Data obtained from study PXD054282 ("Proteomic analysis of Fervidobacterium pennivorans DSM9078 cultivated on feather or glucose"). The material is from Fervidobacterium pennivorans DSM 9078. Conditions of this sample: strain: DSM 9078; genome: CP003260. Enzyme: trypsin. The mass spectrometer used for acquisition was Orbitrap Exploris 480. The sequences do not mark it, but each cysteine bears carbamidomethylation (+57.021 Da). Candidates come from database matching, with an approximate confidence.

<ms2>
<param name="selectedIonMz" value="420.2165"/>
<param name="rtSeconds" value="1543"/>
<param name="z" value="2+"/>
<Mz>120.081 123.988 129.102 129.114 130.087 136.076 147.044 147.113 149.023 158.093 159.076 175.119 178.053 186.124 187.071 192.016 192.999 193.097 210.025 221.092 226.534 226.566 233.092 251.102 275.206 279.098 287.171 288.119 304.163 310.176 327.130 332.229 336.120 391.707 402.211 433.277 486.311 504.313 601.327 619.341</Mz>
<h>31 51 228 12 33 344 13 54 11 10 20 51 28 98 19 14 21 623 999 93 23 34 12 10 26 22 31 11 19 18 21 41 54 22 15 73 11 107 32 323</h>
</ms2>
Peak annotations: 147.113: y_1 +K; 275.206: y_2 +K; 332.229: y_3 +G; 433.277: y_4 +T; 504.313: y_5 +A; 619.341: y_6 +D; 310.176: y_6(2+); 391.707: y_7(2+) +Y; 221.092: b_2 +GY; 336.120: b_3 +D; 129.102: y_1-18; 130.087: y_1-17; 601.327: y_6-18; 193.097: a_2; 159.076: internal TG; 186.124: internal GK; 187.071: internal DA; 251.102: internal YD-28; 279.098: internal YD; 287.171: internal TGK; 288.119: internal DAT; 136.076: imm. Y
Putative IDs:
#1 GYDATGKK (99%)
Modified residues: none
Theoretical neutral mass: 838.4185 Da
Intensity explained: 62%
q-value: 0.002
From protein: ABC-type dipeptide transport system, periplasmic component (Ferpe_1837, H9UEE5)
Protein positions: 23-30
Cleavage: one end was not made by the enzyme
Stretches of unproven order: none